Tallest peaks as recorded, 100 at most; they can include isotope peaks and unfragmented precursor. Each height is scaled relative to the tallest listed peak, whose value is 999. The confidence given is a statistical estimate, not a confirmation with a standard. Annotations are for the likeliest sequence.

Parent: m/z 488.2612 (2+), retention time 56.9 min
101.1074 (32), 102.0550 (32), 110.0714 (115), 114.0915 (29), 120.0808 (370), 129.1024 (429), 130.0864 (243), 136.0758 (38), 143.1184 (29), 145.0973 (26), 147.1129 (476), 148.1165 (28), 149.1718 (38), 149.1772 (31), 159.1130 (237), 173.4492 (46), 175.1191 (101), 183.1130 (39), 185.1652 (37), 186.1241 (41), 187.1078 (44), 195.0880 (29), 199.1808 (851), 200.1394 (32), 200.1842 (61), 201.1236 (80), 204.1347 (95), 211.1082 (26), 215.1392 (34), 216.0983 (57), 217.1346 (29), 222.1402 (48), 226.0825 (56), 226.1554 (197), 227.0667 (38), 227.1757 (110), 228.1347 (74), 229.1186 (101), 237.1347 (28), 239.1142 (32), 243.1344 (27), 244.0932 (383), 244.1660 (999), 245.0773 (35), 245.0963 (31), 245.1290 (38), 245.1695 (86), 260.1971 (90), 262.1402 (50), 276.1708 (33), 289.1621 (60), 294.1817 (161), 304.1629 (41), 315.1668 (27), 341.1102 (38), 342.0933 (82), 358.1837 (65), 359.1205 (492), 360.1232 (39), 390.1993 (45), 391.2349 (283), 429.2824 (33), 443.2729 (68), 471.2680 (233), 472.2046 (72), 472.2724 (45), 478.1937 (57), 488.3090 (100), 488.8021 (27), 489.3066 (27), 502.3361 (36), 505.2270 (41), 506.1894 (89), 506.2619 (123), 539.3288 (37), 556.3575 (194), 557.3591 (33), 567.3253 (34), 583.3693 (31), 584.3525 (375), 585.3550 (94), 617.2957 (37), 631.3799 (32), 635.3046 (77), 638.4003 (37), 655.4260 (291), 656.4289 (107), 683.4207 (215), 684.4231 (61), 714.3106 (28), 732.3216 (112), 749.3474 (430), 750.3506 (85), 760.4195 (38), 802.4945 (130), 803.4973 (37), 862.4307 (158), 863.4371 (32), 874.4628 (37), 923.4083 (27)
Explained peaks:
101.1074: imm(K)
102.0550: imm(E)
120.0808: imm(F)
129.1024: y1-18
130.0864: y1-17
147.1129: y1
148.1165: y1 13C
199.1808: a2
200.1842: a2 13C
226.1554: y2-18
227.1757: b2
244.1660: y2
341.1102: internal NED-18
359.1205: internal NED
360.1232: internal NED 13C
391.2349: y3
472.2046: internal INED
506.1894: internal NEDF
506.2619: y4
617.2957: y5-18
635.3046: y5
732.3216: y6-17
749.3474: y6
750.3506: y6 13C
862.4307: y7
863.4371: y7 13C
Putative IDs:
  IINEDFPK (99%)
Mods: none
Chemical formula: C45H70N10O14
Theoretical neutral mass: 974.5073 Da
Protein: Putative acyl carrier protein (HMPREF0397_0910, D5RCH5)
Taxon: Fusobacterium nucleatum
Order not shown by the fragments: none
Likely also present: RNSIIVFK/2 at m/z 488.80, with y2 294.1817, b3 358.1837, b4 471.2680, b5 584.3525, b6 683.4207

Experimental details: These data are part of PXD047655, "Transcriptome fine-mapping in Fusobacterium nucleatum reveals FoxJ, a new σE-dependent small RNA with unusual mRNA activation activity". Sample: Fusobacterium nucleatum subsp. nucleatum ATCC 23726. Conditions of this sample: strain: ATCC 23726; material: cells; genome: NZ_CP028109.1. Proteins were digested with trypsin. Acquired on Orbitrap Fusion with HCD.